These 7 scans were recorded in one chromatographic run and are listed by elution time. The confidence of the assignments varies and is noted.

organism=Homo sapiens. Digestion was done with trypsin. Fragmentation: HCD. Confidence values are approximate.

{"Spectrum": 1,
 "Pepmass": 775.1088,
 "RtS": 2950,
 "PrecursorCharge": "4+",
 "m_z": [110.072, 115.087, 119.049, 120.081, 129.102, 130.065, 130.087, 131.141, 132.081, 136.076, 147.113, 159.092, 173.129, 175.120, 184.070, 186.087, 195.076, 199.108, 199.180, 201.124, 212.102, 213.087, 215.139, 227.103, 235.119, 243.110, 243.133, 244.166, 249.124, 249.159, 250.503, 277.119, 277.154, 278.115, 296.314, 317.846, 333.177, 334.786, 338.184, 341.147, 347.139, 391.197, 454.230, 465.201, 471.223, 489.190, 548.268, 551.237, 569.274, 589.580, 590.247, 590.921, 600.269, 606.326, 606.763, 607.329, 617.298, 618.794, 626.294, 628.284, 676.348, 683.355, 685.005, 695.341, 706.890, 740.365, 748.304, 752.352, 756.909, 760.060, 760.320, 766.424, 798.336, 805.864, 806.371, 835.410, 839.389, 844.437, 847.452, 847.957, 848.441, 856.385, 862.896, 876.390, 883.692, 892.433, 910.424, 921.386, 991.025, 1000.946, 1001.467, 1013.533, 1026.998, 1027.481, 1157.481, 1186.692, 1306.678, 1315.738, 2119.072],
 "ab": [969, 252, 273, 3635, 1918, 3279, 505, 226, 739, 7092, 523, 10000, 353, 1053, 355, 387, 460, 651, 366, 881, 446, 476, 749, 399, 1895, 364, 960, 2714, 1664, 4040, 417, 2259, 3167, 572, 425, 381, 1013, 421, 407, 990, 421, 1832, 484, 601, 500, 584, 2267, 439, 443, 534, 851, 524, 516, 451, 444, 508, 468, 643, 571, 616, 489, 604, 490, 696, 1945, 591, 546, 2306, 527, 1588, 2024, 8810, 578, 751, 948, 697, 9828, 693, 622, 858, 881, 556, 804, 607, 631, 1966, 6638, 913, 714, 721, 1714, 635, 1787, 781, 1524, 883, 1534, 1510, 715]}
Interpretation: LYNPENIYLSEHGGGAGNNWASGFSQGEK via the M+1 peak 0.85
Formula: C136H194N38O46; Bonds covered: 11 of 28
Peak annotations:
m/z 147.113: y1+ +K
m/z 333.177: y3+ +GE
m/z 548.268: y5+ +SQ
m/z 695.341: y6+ +F
m/z 752.352: y7+ +G
m/z 839.389: y8+ +S
m/z 910.424: y9+ +A
m/z 277.154: b2+ +LY
m/z 391.197: b3+ +N
m/z 617.298: b5+ +PE
m/z 1000.946: b19++
m/z 129.102: y1-H2O+
m/z 130.087: y1-NH3+
m/z 471.223: b4-NH3+
m/z 600.269: b5-NH3+
m/z 249.159: a2+
m/z 173.129: int LS-CO
m/z 186.087: int QG
m/z 199.108: int PE-CO
m/z 201.124: int LS
m/z 212.102: int NP
m/z 227.103: int PE
m/z 243.110: int AGN
m/z 278.115: int YN
m/z 341.147: int NPE
m/z 454.230: int PENI
m/z 110.072: imm H
m/z 120.081: imm F
m/z 136.076: imm Y
m/z 159.092: imm W

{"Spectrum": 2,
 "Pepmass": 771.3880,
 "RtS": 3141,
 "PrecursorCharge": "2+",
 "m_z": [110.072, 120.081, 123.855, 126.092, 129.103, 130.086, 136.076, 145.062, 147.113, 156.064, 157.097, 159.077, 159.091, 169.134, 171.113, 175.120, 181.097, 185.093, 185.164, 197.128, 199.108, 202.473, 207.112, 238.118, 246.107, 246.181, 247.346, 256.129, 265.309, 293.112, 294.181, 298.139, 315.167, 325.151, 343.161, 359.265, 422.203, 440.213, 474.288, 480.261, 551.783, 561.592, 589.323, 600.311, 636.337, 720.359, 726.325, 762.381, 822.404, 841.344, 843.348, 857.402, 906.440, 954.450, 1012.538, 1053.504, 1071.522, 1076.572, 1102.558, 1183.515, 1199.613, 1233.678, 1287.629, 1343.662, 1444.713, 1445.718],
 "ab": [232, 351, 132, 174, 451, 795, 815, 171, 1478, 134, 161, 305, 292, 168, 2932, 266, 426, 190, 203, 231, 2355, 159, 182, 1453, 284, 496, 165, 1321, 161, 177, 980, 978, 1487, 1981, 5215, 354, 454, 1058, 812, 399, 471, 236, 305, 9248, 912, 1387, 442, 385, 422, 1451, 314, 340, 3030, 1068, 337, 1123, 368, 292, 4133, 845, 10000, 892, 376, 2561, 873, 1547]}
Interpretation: PTGSPPVWMDDLVK 0.99
Formula: C70H108N16O21S; Precursor mass error: +1.2 ppm; Bonds covered: 12 of 13; Source protein: Lipase member H (LIPH, Q8WWY8)
Peak annotations:
m/z 147.113: y1+ +K
m/z 246.181: y2+ +V
m/z 359.265: y3+ +L
m/z 474.288: y4+ +D
m/z 589.323: y5+ +D
m/z 720.359: y6+ +M
m/z 906.440: y7+ +W
m/z 1102.558: y9+ +PV
m/z 551.783: y9++
m/z 1199.613: y10+ +P
m/z 600.311: y10++
m/z 1343.662: y12+ +GS
m/z 1444.713: y13+ +T
m/z 199.108: b2+ +PT
m/z 256.129: b3+ +G
m/z 343.161: b4+ +S
m/z 440.213: b5+ +P
m/z 636.337: b7+ +PV
m/z 822.404: b8+ +W
m/z 1183.515: b11+ +MDD
m/z 129.103: y1-H2O+
m/z 130.086: y1-NH3+
m/z 181.097: b2-H2O+
m/z 238.118: b3-H2O+
m/z 325.151: b4-H2O+
m/z 422.203: b5-H2O+
m/z 171.113: a2+
m/z 315.167: a4+
m/z 762.381: precursor-H2O++
m/z 145.062: int GS
m/z 157.097: int SP-CO
m/z 159.077: int TG
m/z 169.134: int PV-CO
m/z 185.093: int SP
m/z 197.128: int PV
m/z 246.107: int TGS
m/z 294.181: int PPV
m/z 480.261: int PPVW
m/z 726.325: int PPVWMD
m/z 159.091: imm W

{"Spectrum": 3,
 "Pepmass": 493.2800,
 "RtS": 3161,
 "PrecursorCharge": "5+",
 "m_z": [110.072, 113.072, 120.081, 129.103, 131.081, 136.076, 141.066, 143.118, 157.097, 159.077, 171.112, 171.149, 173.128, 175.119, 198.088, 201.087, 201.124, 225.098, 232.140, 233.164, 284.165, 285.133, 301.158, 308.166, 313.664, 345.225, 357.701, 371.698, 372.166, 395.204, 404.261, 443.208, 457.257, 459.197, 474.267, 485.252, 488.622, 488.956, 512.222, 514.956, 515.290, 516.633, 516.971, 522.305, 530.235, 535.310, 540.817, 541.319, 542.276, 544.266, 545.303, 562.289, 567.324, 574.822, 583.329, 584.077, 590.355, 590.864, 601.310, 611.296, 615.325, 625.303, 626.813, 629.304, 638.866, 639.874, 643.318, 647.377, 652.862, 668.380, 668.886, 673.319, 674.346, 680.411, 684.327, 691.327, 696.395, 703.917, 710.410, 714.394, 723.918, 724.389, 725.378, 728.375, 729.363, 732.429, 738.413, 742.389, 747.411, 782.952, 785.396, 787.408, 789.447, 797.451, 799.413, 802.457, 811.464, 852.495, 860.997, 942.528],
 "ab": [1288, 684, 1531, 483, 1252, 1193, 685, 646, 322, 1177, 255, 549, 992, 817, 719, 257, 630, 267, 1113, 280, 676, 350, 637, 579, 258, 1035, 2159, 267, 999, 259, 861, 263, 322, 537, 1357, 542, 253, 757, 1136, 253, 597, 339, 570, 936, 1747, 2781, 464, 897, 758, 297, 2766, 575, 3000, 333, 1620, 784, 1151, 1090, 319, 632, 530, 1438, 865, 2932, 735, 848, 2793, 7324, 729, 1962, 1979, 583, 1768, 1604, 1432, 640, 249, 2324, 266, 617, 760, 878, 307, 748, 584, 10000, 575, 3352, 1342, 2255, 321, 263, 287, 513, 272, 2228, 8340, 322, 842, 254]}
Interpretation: LSFHSAVVGTGLNVRLMLYTRK 0.99
Formula: C111H184N32O29S; Precursor mass error: +0.3 ppm; Bonds covered: 13 of 21; Source protein: Lipase member H (LIPH, Q8WWY8)
Peak annotations:
m/z 404.261: y3+ +TRK
m/z 567.324: y4+ +Y
m/z 284.165: y4++
m/z 680.411: y5+ +L
m/z 540.817: y8++ +RLM
m/z 590.355: y9++ +V
m/z 647.377: y10++ +N
m/z 703.917: y11++ +L
m/z 732.429: y12++ +G
m/z 488.622: y12+++
m/z 782.952: y13++ +T
m/z 522.305: y13+++
m/z 860.997: y15++ +VG
m/z 201.124: b2+ +LS
m/z 485.252: b4+ +FH
m/z 643.318: b6+ +SA
m/z 742.389: b7+ +V
m/z 371.698: b7++
m/z 129.103: y1-H2O+
m/z 638.866: y10-NH3++
m/z 723.918: y12-NH3++
m/z 802.457: y14-H2O++
m/z 625.303: b6-H2O+
m/z 173.128: a2+
m/z 457.257: a4+
m/z 615.325: a6+
m/z 714.394: a7+
m/z 131.081: int SA-CO
m/z 141.066: int SA-H2O
m/z 143.118: int AV-CO
m/z 157.097: int VG
m/z 159.077: int SA
m/z 171.112: int AV
m/z 225.098: int HS
m/z 285.133: int FH
m/z 372.166: int SFH
m/z 395.204: int HSAV
m/z 459.197: int SFHS
m/z 110.072: imm H
m/z 120.081: imm F
m/z 136.076: imm Y

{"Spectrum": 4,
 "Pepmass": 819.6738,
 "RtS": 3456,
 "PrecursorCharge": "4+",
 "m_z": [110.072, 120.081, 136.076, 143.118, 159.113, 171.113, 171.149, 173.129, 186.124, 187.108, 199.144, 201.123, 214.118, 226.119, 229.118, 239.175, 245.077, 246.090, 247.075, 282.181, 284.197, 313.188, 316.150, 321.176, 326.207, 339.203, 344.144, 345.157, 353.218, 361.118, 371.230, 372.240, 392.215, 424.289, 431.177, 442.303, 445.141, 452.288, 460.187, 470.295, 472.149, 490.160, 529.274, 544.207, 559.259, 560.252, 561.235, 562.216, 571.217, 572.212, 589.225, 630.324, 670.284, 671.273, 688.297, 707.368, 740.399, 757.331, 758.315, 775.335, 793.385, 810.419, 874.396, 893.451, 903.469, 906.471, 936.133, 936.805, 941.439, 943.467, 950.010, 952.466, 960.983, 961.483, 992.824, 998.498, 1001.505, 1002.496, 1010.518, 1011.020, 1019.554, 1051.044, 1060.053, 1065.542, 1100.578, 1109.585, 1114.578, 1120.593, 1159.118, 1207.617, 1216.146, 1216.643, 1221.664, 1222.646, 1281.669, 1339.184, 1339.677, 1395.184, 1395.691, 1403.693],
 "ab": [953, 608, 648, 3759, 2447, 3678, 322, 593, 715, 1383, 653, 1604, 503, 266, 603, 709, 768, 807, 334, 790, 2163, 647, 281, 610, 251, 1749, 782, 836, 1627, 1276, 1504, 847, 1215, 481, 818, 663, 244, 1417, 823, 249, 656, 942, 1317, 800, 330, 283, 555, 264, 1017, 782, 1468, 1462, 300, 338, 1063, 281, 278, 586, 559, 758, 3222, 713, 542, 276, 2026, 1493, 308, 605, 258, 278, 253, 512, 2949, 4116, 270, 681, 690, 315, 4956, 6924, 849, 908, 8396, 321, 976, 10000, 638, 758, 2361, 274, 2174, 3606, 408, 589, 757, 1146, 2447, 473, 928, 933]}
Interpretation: GLLSVEDMNVVVVDWNRGATTLIYTHASSK 0.99
Formula: C144H231N39O46S; Precursor mass error: +0.1 ppm; Bonds covered: 22 of 29; Source protein: Lipase member H (LIPH, Q8WWY8)
Peak annotations:
m/z 321.176: y3+ +SSK
m/z 392.215: y4+ +A
m/z 529.274: y5+ +H
m/z 630.324: y6+ +T
m/z 793.385: y7+ +Y
m/z 906.471: y8+ +I
m/z 1019.554: y9+ +L
m/z 1120.593: y10+ +T
m/z 810.419: y15++
m/z 903.469: y16++ +W
m/z 960.983: y17++ +D
m/z 1010.518: y18++ +V
m/z 1060.053: y19++ +V
m/z 1109.585: y20++ +V
m/z 1159.118: y21++ +V
m/z 1216.146: y22++ +N
m/z 1281.669: y23++ +M
m/z 1339.184: y24++ +D
m/z 1403.693: y25++ +E
m/z 936.133: y25+++
m/z 171.113: b2+ +GL
m/z 284.197: b3+ +L
m/z 371.230: b4+ +S
m/z 470.295: b5+ +V
m/z 952.466: y17-NH3++
m/z 1001.505: y18-H2O++
m/z 1051.044: y19-H2O++
m/z 1100.578: y20-H2O++
m/z 1207.617: y22-NH3++
m/z 1395.184: y25-NH3++
m/z 353.218: b4-H2O+
m/z 452.288: b5-H2O+
m/z 941.439: b9-H2O+
m/z 143.118: a2+
m/z 442.303: a5+
m/z 159.113: int SV-CO
m/z 171.149: int VV-CO
m/z 173.129: int LS-CO
m/z 186.124: int NV-CO
m/z 187.108: int SV
m/z 199.144: int VV
m/z 201.123: int LS
m/z 214.118: int NV
m/z 229.118: int VE
m/z 245.077: int ED
m/z 246.090: int MN
m/z 247.075: int DM
m/z 313.188: int NVV
m/z 316.150: int SVE
m/z 344.144: int VED
m/z 345.157: int MNV
m/z 361.118: int DMN
m/z 431.177: int SVED
m/z 460.187: int DMNV
m/z 490.160: int EDMN
m/z 110.072: imm H
m/z 136.076: imm Y
m/z 961.483: y17++ 13C
m/z 1011.020: y18++ 13C
m/z 1216.643: y22++ 13C
m/z 1339.677: y24++ 13C
m/z 1395.691: y25-NH3++ 13C

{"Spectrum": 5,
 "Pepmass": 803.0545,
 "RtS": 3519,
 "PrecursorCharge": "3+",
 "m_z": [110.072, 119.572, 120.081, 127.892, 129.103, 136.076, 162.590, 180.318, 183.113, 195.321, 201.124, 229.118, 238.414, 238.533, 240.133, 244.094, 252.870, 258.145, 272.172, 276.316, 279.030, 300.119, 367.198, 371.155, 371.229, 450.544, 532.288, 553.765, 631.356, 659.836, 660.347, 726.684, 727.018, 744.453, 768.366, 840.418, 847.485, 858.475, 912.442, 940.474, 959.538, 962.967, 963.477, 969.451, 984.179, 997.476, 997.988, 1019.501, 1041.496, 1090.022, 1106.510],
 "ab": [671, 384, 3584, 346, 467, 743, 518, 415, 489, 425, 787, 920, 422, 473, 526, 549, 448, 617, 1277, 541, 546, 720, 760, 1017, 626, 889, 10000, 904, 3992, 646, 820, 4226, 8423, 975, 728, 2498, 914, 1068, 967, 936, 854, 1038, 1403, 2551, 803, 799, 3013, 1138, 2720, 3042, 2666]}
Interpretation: LDPSDAQFVDVIHSDTDALGYK via the M+1 peak 0.70; or LDPSDAQ(deam)FVDVIHSDTDALGYK 0.15
Source protein: Lipase member H (LIPH, Q8WWY8)
Peak annotations under the best match:
m/z 367.198: y3+ +GYK
m/z 969.451: y9+
m/z 1106.510: y10+ +H
m/z 553.765: y10++
m/z 659.836: y12++ +VI
m/z 840.418: y15++ +FVD
m/z 997.476: y18++ +DAQ
m/z 726.684: y20+++ +PS
m/z 229.118: b2+ +LD
m/z 129.103: y1-H2O+
m/z 201.124: a2+
m/z 300.119: int DPS
m/z 371.155: int PSDA
m/z 110.072: imm H
m/z 120.081: imm F
m/z 136.076: imm Y
m/z 727.018: y20+++ 13C

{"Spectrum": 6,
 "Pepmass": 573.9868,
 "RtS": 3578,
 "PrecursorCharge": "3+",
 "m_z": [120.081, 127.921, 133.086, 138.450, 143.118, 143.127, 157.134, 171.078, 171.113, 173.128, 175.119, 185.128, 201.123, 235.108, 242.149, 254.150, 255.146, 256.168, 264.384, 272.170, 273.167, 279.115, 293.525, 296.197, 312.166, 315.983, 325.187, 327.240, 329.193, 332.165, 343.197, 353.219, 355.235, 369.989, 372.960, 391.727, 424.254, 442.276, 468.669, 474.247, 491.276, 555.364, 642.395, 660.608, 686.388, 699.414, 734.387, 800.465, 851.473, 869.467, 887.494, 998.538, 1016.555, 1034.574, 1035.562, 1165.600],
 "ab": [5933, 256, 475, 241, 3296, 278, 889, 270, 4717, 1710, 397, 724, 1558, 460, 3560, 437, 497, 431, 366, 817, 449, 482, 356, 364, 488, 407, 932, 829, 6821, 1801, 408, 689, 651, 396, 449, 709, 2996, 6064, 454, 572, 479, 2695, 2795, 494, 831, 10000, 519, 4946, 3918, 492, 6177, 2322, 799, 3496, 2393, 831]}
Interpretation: VAAISLMFSTGSLIGPR 0.99
Formula: C77H130N20O22S; Precursor mass error: -0.2 ppm; Bonds covered: 13 of 16; Source protein: Lipase member H (LIPH, Q8WWY8)
Peak annotations:
m/z 175.119: y1+ +R
m/z 272.170: y2+ +P
m/z 329.193: y3+ +G
m/z 442.276: y4+ +I
m/z 555.364: y5+ +L
m/z 642.395: y6+ +S
m/z 699.414: y7+ +G
m/z 800.465: y8+ +T
m/z 887.494: y9+ +S
m/z 1034.574: y10+ +F
m/z 171.113: b2+ +VA
m/z 242.149: b3+ +A
m/z 355.235: b4+ +I
m/z 686.388: b7+ +SLM
m/z 1165.600: b12+
m/z 255.146: y2-NH3+
m/z 312.166: y3-NH3+
m/z 391.727: y8-H2O++
m/z 1016.555: y10-H2O+
m/z 424.254: b5-H2O+
m/z 143.118: a2+
m/z 327.240: a4+
m/z 157.134: int AI-CO
m/z 173.128: int IS-CO
m/z 185.128: int AI
m/z 201.123: int IS
m/z 235.108: int FS
m/z 256.168: int AAI
m/z 279.115: int MF
m/z 332.165: int SLM
m/z 343.197: int AAIS
m/z 120.081: imm F

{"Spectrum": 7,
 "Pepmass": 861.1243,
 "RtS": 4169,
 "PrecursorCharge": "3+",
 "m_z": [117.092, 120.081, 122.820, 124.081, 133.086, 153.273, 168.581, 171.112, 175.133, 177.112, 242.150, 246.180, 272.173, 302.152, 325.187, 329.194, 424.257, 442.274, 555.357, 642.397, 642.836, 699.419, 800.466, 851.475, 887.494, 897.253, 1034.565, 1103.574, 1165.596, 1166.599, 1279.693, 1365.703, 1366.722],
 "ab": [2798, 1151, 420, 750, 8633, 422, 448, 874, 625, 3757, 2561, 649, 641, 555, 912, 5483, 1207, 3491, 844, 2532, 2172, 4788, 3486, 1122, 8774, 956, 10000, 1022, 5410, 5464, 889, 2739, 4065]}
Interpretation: FNQDLDKVAAISLMFSTGSLIGPR via the M+1 peak 0.90
Formula: C115H186N30O35S; Bonds covered: 11 of 23; Source protein: Lipase member H (LIPH, Q8WWY8)
Peak annotations:
m/z 272.173: y2+ +PR
m/z 329.194: y3+ +G
m/z 442.274: y4+ +I
m/z 555.357: y5+ +L
m/z 642.397: y6+ +S
m/z 699.419: y7+ +G
m/z 800.466: y8+ +T
m/z 887.494: y9+ +S
m/z 1034.565: y10+ +F
m/z 1165.596: y11+ +M
m/z 1365.703: y13+ +SL
m/z 851.475: y17-H2O++
m/z 642.836: b12-H2O++
m/z 171.112: int VA
m/z 242.150: int VAA
m/z 120.081: imm F
m/z 1166.599: y11+ 13C